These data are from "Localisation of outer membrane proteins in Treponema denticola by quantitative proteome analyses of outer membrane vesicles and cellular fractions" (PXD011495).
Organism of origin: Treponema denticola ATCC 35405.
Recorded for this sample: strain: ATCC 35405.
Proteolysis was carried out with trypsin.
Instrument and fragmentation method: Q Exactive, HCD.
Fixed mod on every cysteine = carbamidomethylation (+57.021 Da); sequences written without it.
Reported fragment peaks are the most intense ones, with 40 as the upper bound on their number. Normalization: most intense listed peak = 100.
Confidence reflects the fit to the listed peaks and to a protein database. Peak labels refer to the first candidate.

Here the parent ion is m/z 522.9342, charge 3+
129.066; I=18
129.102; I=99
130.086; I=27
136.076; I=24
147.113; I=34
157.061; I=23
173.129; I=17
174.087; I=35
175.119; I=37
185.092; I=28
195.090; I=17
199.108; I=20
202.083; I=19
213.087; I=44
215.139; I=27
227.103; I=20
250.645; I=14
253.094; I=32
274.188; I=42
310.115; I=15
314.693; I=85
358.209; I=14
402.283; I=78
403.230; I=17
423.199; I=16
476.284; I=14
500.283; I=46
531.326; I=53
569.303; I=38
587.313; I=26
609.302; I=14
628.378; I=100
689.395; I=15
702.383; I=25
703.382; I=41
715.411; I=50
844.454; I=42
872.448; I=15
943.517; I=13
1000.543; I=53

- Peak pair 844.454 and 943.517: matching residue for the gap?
  Difference 99.063, in line with valine (V) (residue mass 99.068).

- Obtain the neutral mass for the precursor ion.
  Result 1565.781 Da; calc: (m/z − 1.00728) × 3.

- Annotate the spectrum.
  y1 +K	147.11
y3 +VR	402.28
y4 +E	531.33
y5 +P	628.38
y5++	314.69
y6 +S	715.41
y6++	358.21
y7 +E	844.45
y8 +V	943.52
y9 +G	1000.54
y10++ +H	569.30
b2 +NS	202.08
y1-H2O	129.10
y1-NH3	130.09
a2	174.09
internal SP	185.09
internal HG	195.09
internal PE-CO	199.11
internal PE	227.10
internal DH	253.09
internal DHG	310.12
internal LDHG	423.20

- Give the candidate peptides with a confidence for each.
  NSLDHGVESPEVRK, 99%

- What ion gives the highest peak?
  The peak at m/z 628.378 belongs to y5, i.e. the last 5 residues (PEVRK), charge 1+.

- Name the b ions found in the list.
  b2.

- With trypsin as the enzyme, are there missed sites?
  It contains 1, located after R13.

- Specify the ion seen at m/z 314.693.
  mz=314.693; ion=y5++; description=the last 5 residues (PEVRK), charge 2+